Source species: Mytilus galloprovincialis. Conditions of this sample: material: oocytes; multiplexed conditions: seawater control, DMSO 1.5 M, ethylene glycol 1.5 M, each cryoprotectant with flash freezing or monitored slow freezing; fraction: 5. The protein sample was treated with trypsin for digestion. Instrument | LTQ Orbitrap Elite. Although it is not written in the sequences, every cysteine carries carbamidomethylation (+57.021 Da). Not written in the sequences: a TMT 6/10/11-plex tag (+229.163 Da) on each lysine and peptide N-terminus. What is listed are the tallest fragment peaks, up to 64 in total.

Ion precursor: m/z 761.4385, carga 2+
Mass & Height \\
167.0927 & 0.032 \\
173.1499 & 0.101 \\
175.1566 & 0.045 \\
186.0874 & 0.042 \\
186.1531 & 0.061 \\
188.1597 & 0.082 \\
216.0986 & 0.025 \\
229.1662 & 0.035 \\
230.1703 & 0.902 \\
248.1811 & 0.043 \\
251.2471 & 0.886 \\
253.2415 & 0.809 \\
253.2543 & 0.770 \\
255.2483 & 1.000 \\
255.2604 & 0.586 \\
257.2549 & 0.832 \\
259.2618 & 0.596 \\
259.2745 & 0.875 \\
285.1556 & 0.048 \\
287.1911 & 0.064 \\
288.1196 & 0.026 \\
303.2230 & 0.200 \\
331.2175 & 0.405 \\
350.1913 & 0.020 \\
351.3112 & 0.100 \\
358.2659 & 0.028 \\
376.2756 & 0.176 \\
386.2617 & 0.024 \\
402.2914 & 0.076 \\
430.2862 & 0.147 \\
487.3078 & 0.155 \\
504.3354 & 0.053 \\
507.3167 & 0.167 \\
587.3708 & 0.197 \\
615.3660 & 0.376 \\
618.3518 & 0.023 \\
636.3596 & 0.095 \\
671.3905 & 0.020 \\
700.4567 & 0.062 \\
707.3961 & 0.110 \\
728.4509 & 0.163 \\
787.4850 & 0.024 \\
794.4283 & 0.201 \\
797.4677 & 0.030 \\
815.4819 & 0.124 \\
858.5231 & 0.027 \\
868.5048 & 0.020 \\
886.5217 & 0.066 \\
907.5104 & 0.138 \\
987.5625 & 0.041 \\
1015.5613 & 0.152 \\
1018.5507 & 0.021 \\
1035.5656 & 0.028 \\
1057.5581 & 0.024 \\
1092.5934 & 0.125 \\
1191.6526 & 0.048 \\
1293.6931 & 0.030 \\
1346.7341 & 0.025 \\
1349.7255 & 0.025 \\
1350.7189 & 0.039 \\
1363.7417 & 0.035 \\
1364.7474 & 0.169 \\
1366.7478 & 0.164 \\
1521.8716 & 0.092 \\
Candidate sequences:
* TVGQLSAEMK (99%)
Mass error: -0.9 ppm; Explained intensity: 37%; Bond coverage: 9 of 9; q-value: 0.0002; Organism: Mytilus galloprovincialis
Fragment ions:
376.2756  y1
507.3167  y2
636.3596  y3
707.3961  y4
794.4283  y5
907.5104  y6
1035.5656  y7
1092.5934  y8
1191.6526  y9
331.2175  b1
430.2862  b2
487.3078  b3
615.3660  b4
728.4509  b5
815.4819  b6
886.5217  b7
1015.5613  b8
358.2659  y1-18
618.3518  y3-18
1018.5507  y7-17
797.4677  b6-18
868.5048  b7-18
303.2230  a1
402.2914  a2
587.3708  a4
700.4567  a5
787.4850  a6
858.5231  a7
987.5625  a8
1521.8716  precursor
285.1556  internal-VGQ
288.1196  internal-SAE
230.1703  cleaved tag